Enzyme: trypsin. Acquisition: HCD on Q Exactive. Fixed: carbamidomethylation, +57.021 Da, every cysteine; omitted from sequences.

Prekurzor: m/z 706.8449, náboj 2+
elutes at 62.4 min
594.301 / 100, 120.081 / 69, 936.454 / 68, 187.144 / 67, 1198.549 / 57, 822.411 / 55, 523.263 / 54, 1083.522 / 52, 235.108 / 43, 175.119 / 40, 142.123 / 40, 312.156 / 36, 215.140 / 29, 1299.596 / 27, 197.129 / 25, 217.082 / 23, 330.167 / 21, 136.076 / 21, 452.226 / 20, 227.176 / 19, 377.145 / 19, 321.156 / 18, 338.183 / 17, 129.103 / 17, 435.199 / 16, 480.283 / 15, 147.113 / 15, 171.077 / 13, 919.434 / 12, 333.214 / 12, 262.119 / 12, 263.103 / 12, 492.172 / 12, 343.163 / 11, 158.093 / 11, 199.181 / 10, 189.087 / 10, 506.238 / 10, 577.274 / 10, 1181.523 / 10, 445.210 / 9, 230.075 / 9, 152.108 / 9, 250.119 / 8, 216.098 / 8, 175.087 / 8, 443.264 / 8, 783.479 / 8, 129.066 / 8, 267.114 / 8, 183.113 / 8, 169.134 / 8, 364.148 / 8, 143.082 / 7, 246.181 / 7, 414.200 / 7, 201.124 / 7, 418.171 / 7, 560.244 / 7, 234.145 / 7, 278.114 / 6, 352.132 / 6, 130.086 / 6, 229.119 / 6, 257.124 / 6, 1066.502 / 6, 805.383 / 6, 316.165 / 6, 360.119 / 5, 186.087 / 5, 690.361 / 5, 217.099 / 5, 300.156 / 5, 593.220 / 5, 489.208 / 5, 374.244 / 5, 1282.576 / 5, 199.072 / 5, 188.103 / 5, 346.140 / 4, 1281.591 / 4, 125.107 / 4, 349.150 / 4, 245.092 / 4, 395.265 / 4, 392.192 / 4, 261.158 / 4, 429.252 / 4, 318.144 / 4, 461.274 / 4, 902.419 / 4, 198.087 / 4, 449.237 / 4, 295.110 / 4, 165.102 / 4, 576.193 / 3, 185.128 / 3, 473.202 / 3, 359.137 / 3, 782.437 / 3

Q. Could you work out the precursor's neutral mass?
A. Take the m/z, subtract 1.00728, multiply what remains by 2, and you get 1411.675 Da.

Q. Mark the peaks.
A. 175.119 y1, 338.183 y2, 452.226 y3, 523.263 y4, 594.301 y5, 822.411 y7, 936.454 y8, 1083.522 y9, 1198.549 y10, 1299.596 y11, 215.140 b2, 330.167 b3, 158.093 y1-NH3, 321.156 y2-NH3, 435.199 y3-NH3, 506.238 y4-NH3, 577.274 y5-NH3, 690.361 y6-NH3, 805.383 y7-NH3, 919.434 y8-NH3, 1066.502 y9-NH3, 1181.523 y10-NH3, 1281.591 y11-H2O, 1282.576 y11-NH3, 197.129 b2-H2O, 312.156 b3-H2O, 187.144 a2, 143.082 internal AA, 185.128 internal LA, 186.087 internal AN, 189.087 internal TD-CO, 199.072 internal TD-H2O, 201.124 internal DL-CO, 217.082 internal TD, 229.119 internal DL, 230.075 internal ND, 235.108 internal DF-CO, 250.119 internal NY-CO, 257.124 internal AAN, 262.119 internal FN, 263.103 internal DF, 278.114 internal NY, 300.156 internal DLA, 343.163 internal NDL, 346.140 internal TDF-H2O, 349.150 internal ANY, 364.148 internal TDF, 377.145 internal DFN, 414.200 internal NDLA, 492.172 internal DFND, 120.081 immonium F, 136.076 immonium Y

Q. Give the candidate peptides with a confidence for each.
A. ITDFNDLAANYR, firm, 99%

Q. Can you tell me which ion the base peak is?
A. m/z 594.301 is assigned as y5, that is, the last 5 residues (AANYR), charge 1+.

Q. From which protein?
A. Cytoplasmic filament protein A (cfpA, Q73PF7), residues 436 to 447.

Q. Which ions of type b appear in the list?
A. b2 and b3.

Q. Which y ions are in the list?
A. y1, y2, y3, y4, y5, y7, y8, y9, y10 and y11.